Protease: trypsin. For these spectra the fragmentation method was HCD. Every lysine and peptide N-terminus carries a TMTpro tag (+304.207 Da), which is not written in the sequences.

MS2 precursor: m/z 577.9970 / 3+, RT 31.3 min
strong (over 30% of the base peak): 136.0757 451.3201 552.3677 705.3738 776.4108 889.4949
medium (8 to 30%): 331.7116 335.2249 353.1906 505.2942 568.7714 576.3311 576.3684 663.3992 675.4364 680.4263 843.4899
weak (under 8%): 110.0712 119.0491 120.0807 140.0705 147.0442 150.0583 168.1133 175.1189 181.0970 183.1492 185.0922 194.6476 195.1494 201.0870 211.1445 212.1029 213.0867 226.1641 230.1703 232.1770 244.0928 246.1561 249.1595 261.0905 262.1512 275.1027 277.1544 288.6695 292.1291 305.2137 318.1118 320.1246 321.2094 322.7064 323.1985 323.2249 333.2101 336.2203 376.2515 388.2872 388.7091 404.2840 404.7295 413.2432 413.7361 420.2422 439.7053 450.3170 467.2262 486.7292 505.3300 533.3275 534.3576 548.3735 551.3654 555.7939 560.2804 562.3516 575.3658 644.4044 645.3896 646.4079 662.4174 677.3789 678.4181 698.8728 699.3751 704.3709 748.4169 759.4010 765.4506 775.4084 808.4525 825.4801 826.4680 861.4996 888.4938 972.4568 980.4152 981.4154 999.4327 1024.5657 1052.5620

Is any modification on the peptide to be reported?
Negative.

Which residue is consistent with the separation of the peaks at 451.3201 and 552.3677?
The gap amounts to 101.0476; the matching residue is threonine (T) at residue mass 101.0477.

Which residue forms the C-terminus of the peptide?
K (lysine).

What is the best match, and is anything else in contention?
{"AEAEALYQTK": "99%"}

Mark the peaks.
136.0757 imm. Y, 201.0870 internal EA, 226.1641 y1++, 249.1595 internal LY-CO, 277.1544 internal LY, 292.1291 internal YQ, 305.2137 cleaved tag, 331.7116 y3-H2O++, 376.2515 b1, 413.2432 y4-H2O++, 413.7361 y4-NH3++, 451.3201 y1, 505.2942 b2, 534.3576 y2-H2O, 552.3677 y2, 576.3311 b3, 662.4174 y3-H2O, 663.3992 y3-NH3, 677.3789 a4, 680.4263 y3, 705.3738 b4, 748.4169 a5, 776.4108 b5, 825.4801 y4-H2O, 826.4680 y4-NH3, 843.4899 y4, 861.4996 a6, 889.4949 b6, 1024.5657 a7, 1052.5620 b7

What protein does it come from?
Keratin, type II cytoskeletal 71 (Krt71, Q9R0H5), residues 318 to 327 (other genes whose proteins hold it: 1).

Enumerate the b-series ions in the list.
b1, b2, b3, b4, b5, b6 and b7.

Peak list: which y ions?
y1, y2, y3 and y4.

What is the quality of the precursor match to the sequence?
Calculated m/z: 577.9973; error: -0.5 ppm.